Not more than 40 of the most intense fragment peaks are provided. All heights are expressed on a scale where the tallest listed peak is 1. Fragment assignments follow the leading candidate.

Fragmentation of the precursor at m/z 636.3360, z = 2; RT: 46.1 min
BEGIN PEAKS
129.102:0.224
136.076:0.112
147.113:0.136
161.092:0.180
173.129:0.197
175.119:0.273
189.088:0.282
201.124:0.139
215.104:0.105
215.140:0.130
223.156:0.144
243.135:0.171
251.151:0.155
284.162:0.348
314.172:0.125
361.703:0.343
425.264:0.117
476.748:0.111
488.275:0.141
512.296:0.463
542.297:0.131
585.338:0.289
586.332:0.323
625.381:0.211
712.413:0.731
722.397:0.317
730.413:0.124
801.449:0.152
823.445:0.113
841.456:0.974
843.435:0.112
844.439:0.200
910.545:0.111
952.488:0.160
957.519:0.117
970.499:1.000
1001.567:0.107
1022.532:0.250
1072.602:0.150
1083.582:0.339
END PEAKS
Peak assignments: 970.499 = y8; 841.456 = y7; 712.413 = y6; 512.296 = y4; 284.162 = b3-H2O; 1083.582 = y9; 189.088 = b2; 175.119 = y1; 625.381 = y5; 173.129 = int SL-CO; 161.092 = a2; 243.135 = int LE; 952.488 = y8-H2O; 251.151 = int HL; 223.156 = int HL-CO; 201.124 = int SL; 542.297 = y9++; 215.140 = int LE-CO; 425.264 = y3; 823.445 = y7-H2O; 476.748 = y8-H2O++
Likeliest peptide: TSLEESISHLR [high, 99%]
PTMs: none; Molecular formula: C53H90N16O20; Bonds covered: 8 of 10; Organism: Zalophus californianus; Measured neutral mass: 1270.657 Da; Residues whose order the peaks leave open: T1-S2, H9-L10

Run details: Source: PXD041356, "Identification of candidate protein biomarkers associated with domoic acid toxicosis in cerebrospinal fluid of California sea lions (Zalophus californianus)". The origin of the sample is Zalophus californianus. Experimental condition: material: cerebrospinal fluid; setting: stranded animals in rehabilitation, collected post-mortem. The protein sample was treated with trypsin for digestion. MS/MS acquired on Orbitrap Fusion Lumos.